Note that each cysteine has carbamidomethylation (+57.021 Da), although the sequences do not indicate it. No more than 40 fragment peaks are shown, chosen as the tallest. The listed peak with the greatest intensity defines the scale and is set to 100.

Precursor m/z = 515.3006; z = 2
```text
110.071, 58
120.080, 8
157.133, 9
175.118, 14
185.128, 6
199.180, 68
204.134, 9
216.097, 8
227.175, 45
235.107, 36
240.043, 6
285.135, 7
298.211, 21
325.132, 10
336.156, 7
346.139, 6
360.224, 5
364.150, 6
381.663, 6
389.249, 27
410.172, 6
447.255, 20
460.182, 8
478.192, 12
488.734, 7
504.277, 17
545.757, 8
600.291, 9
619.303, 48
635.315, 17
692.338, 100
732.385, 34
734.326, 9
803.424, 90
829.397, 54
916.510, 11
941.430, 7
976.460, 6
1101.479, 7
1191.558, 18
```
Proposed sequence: LLALGDSGVGK (high, 99%)
Chemical formula: C45H80N12O15
Theoretical neutral mass: 1028.5866 Da
Precursor error: +0.0 ppm
Matched intensity: 43%
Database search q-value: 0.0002
Marked peaks: [(157.13, "int(LA-CO)"), (185.13, "int(LA)"), (199.18, "a2"), (204.13, "y2"), (227.18, "b2"), (298.21, "b3"), (360.22, "y4"), (447.26, "y5"), (619.30, "y7"), (732.39, "y8"), (803.42, "y9"), (916.51, "y10")]

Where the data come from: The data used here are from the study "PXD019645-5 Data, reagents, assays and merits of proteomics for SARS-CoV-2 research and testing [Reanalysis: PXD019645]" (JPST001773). The protease used was trypsin. Recorded on Orbitrap Fusion Lumos.